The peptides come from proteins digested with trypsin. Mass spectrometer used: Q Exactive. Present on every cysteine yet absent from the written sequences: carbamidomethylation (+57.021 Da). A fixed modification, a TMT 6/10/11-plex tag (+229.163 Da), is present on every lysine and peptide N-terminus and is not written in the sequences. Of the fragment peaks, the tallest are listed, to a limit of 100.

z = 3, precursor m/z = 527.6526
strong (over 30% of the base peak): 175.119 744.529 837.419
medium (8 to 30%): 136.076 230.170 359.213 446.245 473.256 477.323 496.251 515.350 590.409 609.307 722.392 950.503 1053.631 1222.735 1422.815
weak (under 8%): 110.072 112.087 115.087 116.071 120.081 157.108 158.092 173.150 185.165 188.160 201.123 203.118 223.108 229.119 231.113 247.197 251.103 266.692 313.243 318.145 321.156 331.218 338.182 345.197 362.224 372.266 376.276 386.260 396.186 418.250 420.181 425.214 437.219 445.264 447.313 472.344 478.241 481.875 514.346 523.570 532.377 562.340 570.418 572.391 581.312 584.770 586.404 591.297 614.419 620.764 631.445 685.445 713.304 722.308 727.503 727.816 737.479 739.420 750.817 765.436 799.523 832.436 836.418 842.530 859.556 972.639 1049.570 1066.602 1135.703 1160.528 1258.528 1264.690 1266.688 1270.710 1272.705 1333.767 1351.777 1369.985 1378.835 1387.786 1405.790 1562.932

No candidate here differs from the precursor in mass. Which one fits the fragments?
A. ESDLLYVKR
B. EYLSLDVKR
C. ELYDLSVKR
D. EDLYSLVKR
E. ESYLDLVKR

The answer is E, ESYLDLVKR.

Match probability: 0.99
Peaks accounted for: 175.119 (y1); 532.377 (y2); 266.692 (y2++); 631.445 (y3); 744.529 (y4); 859.556 (y5); 972.639 (y6); 1135.703 (y7); 1222.735 (y8); 359.213 (b1); 446.245 (b2); 609.307 (b3); 722.392 (b4); 837.419 (b5); 950.503 (b6); 1049.570 (b7); 157.108 (y1-H2O); 158.092 (y1-NH3); 515.350 (y2-NH3); 614.419 (y3-NH3); 727.503 (y4-NH3); 842.530 (y5-NH3); 591.297 (b3-H2O); 331.218 (a1); 418.250 (a2); 581.312 (a3); 201.123 (internal-LD-CO); 223.108 (internal-SY-CO); 229.119 (internal-LD); 251.103 (internal-SY); 570.418 (internal-LVK); 685.445 (internal-DLVK); 112.087 (imm. R-NH3); 136.076 (imm. Y); 230.170 (cleaved tag)